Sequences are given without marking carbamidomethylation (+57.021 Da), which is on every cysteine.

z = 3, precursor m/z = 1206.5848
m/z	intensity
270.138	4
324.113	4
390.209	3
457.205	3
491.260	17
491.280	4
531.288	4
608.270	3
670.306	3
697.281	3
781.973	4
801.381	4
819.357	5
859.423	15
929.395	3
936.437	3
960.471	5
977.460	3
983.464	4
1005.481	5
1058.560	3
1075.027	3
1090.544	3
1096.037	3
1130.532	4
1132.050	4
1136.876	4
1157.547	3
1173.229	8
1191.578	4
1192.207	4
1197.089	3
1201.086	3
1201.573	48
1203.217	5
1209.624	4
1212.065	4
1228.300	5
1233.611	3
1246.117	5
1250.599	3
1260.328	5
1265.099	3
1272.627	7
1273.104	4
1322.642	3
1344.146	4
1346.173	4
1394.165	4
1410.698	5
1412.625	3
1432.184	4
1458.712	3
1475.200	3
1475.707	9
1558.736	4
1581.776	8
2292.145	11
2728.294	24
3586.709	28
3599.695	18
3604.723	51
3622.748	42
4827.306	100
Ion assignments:
y(4): 531.288
y(8): 977.460
y(9): 1090.544
y(13): 1581.776
y(18)^2: 1096.037
y(19): 2292.145
b(4): 457.205
b(6): 670.306
y(10)-NH3: 1201.573
b(21)-H2O^2: 1191.578
Proposed sequence: NVNENVEELEGVTLIHMDYLSQLTDETLENR [90%]
Mods: none; Elemental formula: C153H245N41O58S; Calculated mass: 3616.7203 Da; Share of listed intensity explained: 16%; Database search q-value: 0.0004; Source protein: Glutamyl-tRNA reductase 1 (hemA1, A5FLE3); Location: 283-313

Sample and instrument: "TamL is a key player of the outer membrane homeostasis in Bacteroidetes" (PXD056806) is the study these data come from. The sample was obtained from Flavobacterium johnsoniae. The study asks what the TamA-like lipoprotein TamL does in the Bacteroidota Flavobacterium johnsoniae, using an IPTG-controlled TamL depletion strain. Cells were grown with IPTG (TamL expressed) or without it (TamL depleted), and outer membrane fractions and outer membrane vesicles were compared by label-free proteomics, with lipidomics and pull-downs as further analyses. Experimental condition: medium: CYE medium. Digestion of the proteins employed trypsin. For these measurements the instrument was timsTOF Pro.